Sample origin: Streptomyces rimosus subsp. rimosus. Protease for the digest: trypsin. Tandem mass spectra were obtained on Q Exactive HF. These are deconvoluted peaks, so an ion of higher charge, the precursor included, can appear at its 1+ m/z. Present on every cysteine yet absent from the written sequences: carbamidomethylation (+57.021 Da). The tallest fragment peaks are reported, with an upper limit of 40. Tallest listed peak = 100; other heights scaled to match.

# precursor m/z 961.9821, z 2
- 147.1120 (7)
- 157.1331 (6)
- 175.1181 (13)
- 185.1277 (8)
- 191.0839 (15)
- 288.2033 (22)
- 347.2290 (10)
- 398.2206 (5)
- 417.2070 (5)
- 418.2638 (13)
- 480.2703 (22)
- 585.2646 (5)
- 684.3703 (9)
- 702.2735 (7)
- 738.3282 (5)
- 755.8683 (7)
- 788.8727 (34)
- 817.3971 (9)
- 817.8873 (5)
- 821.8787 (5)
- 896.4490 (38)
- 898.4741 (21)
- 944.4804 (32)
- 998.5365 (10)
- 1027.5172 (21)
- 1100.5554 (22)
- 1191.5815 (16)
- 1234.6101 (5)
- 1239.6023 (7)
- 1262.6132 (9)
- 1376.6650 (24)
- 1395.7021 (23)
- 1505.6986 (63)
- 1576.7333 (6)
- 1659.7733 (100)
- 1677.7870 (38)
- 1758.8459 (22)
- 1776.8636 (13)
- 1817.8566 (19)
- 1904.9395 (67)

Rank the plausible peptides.
AIVEDRPDGTHANEATVK (confidence 0.99)

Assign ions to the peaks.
[(147.1120, "y1"), (347.2290, "y3"), (418.2638, "y4"), (1027.5172, "y10"), (1239.6023, "y12"), (1395.7021, "y13"), (755.8683, "y14(2+)"), (185.1277, "b2"), (684.3703, "b6"), (896.4490, "b8"), (1191.5815, "b11"), (1262.6132, "b12"), (1376.6650, "b13"), (1505.6986, "b14"), (1576.7333, "b15"), (788.8727, "b15(2+)"), (1677.7870, "b16"), (1776.8636, "b17"), (1659.7733, "b16-H2O"), (1758.8459, "b17-H2O"), (157.1331, "a2")]

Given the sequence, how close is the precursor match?
Calculated m/z: 961.9820; error: +0.1 ppm.

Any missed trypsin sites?
No missed sites.

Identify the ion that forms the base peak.
m/z 1659.7733 is identified as b16-H2O, representing the first 16 residues (AIVEDRPDGTHANEAT), charge 1+ after loss of water.

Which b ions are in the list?
b2, b6, b8, b11, b12, b13, b14, b15, b16 and b17.